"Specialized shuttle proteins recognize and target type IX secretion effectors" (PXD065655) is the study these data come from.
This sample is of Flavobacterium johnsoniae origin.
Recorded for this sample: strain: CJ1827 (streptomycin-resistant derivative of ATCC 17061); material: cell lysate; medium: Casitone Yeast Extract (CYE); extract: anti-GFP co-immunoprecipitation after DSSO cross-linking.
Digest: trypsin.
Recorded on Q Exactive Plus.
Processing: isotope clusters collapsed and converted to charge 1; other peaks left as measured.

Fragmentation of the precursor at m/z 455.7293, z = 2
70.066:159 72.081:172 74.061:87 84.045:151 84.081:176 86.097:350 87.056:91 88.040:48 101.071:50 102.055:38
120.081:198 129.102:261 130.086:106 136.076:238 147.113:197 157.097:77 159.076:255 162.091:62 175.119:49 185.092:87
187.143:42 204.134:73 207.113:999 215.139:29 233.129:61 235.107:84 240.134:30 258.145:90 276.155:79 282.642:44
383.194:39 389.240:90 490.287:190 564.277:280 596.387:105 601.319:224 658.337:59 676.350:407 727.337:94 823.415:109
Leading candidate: SFE(cam)TLEK - 90%
Chemical formula: C40H63N9O15
Bond coverage: 6 of 6
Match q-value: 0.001
Precursor neutral mass: 909.444 Da
Order not shown by the fragments: none
Peak annotations:
m/z 147.113: y1
m/z 276.155: y2
m/z 389.240: y3
m/z 490.287: y4
m/z 676.350: y5
m/z 823.415: y6
m/z 235.107: b2
m/z 129.102: y1-H2O
m/z 130.086: y1-NH3
m/z 258.145: y2-H2O
m/z 658.337: y5-H2O
m/z 207.113: a2
m/z 187.143: internal TL-CO
m/z 215.139: internal TL
m/z 74.061: Imm-T
m/z 84.045: Imm-E-H2O
m/z 84.081: Imm-K-NH3
m/z 86.097: Imm-L/I
m/z 102.055: Imm-E
m/z 120.081: Imm-F